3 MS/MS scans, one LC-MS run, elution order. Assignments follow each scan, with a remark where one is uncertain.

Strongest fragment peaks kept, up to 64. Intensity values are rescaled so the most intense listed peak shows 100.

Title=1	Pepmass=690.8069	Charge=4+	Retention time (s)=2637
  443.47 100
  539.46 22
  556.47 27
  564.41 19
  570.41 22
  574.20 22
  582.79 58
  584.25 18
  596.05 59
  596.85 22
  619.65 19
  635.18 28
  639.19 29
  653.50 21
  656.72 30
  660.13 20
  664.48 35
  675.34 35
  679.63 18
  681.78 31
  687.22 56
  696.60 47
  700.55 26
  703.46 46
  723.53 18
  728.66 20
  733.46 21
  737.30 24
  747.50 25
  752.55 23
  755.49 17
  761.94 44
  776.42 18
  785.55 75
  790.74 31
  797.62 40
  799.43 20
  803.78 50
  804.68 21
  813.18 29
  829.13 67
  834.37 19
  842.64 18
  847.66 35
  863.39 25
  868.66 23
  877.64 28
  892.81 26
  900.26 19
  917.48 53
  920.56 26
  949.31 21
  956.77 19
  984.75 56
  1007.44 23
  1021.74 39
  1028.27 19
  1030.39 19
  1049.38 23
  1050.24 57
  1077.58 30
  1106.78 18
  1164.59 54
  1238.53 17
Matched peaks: no ion series assigned
Proposed peptides: no reliable match

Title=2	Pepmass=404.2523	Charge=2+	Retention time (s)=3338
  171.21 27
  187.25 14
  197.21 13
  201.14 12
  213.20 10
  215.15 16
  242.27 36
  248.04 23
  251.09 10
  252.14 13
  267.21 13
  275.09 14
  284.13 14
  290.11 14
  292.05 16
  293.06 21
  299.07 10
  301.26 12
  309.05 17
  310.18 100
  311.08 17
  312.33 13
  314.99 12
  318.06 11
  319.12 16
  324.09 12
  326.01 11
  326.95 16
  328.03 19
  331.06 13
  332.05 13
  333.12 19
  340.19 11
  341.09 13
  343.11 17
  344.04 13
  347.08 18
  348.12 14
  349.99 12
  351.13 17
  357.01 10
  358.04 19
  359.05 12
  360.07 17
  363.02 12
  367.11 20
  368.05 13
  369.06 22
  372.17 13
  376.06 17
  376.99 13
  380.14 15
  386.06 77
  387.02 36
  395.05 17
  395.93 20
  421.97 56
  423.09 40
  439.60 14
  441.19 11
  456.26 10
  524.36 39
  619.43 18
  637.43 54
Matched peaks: no ion series assigned
Proposed peptides: no peptide assigned

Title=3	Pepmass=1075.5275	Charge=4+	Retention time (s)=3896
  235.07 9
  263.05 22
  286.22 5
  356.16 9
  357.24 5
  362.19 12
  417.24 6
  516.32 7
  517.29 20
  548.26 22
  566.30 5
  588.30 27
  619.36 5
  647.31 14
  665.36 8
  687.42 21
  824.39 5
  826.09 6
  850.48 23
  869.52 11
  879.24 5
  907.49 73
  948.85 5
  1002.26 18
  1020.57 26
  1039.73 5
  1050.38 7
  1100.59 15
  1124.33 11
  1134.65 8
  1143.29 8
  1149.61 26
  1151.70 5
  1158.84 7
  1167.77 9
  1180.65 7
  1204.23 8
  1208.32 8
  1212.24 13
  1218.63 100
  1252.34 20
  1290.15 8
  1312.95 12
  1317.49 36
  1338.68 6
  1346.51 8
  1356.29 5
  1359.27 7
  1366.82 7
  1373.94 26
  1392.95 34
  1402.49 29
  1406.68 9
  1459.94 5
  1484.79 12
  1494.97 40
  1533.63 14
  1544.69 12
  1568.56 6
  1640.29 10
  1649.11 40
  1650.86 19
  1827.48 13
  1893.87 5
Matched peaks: no ion series assigned
Proposed peptides: unknown

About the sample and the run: Species sampled: Pogona vitticeps. Tissue homogenized in RIPA buffer with protease inhibitors, trypsin digestion, nanoLC C18 60 min gradient, Orbitrap Fusion Lumos positive DDA, HCD with ion-trap MS2, label-free quantification, Mascot search. Proteins were proteolysed with trypsin. Mass spectrometer: Orbitrap Fusion Lumos. MS2 resolution: low (0.5 m/z tolerance).